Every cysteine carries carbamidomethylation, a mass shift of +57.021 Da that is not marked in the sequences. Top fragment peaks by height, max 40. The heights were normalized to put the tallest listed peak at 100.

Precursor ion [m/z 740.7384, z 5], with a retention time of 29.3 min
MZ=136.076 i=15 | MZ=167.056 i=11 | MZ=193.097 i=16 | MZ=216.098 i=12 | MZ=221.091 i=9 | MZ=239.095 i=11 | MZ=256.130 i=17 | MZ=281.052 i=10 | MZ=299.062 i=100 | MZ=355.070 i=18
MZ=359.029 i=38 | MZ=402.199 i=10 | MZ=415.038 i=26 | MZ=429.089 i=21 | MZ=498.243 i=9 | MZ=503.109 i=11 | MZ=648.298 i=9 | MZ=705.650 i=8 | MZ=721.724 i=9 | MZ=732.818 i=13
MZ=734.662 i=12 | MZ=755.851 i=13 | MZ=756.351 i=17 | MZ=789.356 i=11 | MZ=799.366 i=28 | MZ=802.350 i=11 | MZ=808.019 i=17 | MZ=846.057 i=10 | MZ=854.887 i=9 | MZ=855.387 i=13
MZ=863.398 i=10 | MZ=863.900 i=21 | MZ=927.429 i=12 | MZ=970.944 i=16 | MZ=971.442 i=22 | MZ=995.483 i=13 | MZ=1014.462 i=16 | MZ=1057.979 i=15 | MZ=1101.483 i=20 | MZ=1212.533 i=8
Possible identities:
* SSVQGSSQSQSTLGYSSSSQQSSQYHPSHQAHRY picked at isotope +1 - 0.90
Calculated mass: 3697.6378 Da | Explained intensity: 48% | Bond coverage: 12 of 33 | Protein: Cyclin-dependent kinase 19 (CDK19, Q9BWU1) | Organism: Homo sapiens | Precursor neutral mass: 3698.656 Da (M+1 peak)
Fragment assignments:
  799.366 y13 2+
  971.442 y16 2+ isotope
  863.900 y14 2+ isotope
  1101.483 y19 2+
  256.130 b3-H2O
  808.019 y21 3+
  756.351 y12 2+ isotope
  1014.462 y17 2+
  970.944 y16 2+
  1057.979 y18 2+
  136.076 Imm-Y
  755.851 y12 2+
  995.483 y8
  855.387 y14-NH3 2+ isotope
  734.662 y19 3+
  927.429 y15 2+
  863.398 y14 2+
  402.199 b4
  854.887 y14-NH3 2+
  648.298 y10 2+
  498.243 y8 2+
  705.650 y18 3+

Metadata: The sample derives from Homo sapiens. The spectra were recorded with HCD fragmentation.